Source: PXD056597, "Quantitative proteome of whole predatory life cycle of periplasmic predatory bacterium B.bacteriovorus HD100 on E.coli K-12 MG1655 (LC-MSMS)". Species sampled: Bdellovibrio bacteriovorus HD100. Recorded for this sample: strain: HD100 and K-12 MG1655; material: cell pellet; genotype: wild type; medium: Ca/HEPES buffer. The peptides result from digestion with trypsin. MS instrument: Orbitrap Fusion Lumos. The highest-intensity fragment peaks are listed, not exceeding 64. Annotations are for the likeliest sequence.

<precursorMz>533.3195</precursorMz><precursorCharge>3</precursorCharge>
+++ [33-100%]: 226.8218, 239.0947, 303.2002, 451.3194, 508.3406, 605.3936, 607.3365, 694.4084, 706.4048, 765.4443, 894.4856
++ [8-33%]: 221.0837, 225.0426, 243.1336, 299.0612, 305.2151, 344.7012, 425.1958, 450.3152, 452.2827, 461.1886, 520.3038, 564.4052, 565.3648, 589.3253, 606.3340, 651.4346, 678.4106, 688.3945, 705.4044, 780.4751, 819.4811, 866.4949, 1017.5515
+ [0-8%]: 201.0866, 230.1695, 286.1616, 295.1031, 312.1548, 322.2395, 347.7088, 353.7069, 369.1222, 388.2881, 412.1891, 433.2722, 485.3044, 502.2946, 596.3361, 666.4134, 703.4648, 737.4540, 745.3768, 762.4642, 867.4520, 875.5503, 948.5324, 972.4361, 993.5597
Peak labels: y1 at 451.32; y3 at 605.39; b5 at 894.49; y2 at 508.34; y3^2 at 303.20; b3 at 694.41; b4 at 765.44; b2 at 565.36; b1 at 452.28; whole tag at 305.22; a5 at 866.49; IE internal at 243.13; b6 at 993.56; EA internal at 201.09; a3 at 666.41; a4 at 737.45
Peptide call: (+304.21)-FIEAEVPGK(+304.21) - 0.99
Elemental formula: C62[13C]14H122N12[15N]4O20
Theoretical neutral mass: 1596.9372 Da
Backbone bonds with an ion: 8 of 8
Source protein: MotA/TolQ/ExbB proton channel domain-containing protein (Bd1168, Q6MNS0)
Taxon: Bdellovibrio bacteriovorus
Precursor neutral mass: 1596.937 Da
Order taken from the database: none